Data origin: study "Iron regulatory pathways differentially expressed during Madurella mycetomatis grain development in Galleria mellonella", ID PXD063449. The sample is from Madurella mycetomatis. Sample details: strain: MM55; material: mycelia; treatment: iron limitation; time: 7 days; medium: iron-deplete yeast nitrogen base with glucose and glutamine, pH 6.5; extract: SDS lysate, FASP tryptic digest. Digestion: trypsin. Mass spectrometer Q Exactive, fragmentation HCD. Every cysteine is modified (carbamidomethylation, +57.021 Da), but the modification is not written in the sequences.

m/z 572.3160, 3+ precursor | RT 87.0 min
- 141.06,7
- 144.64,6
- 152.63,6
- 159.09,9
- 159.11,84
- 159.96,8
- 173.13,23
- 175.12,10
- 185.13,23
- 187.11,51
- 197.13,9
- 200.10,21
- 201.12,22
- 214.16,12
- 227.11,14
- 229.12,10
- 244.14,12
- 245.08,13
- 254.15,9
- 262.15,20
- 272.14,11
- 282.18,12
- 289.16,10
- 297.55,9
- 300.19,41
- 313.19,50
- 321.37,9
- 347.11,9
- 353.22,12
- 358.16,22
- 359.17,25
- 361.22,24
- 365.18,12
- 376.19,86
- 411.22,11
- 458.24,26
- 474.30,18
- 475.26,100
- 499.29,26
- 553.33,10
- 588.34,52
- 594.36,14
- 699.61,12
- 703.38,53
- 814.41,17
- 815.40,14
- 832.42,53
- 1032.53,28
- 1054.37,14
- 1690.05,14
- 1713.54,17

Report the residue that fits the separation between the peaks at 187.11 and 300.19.
They sit 113.08 apart, and that matches leucine or isoleucine (L/I) (residue mass 113.08).

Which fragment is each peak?
a2 = 159.11, internal-SI-28 = 173.13, internal-LA = 185.13, b2 = 187.11, internal-AQ = 200.10, internal-SI = 201.12, internal-DL = 229.12, internal-SR = 244.14, internal-ED = 245.08, y2-17 = 272.14, b3-18 = 282.18, y2 = 289.16, b3 = 300.19, internal-LAQ = 313.19, b4-18 = 353.22, internal-IED = 358.16, y3-17 = 359.17, y3 = 376.19, y4-17 = 458.24, y4 = 475.26, b5 = 499.29, y5 = 588.34, b6-18 = 594.36, y6 = 703.38, y7-18 = 814.41, y7-17 = 815.40, y7 = 832.42, y9 = 1032.53

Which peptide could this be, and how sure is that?
SVLAQIASIEDLVSRN
How sure: 99%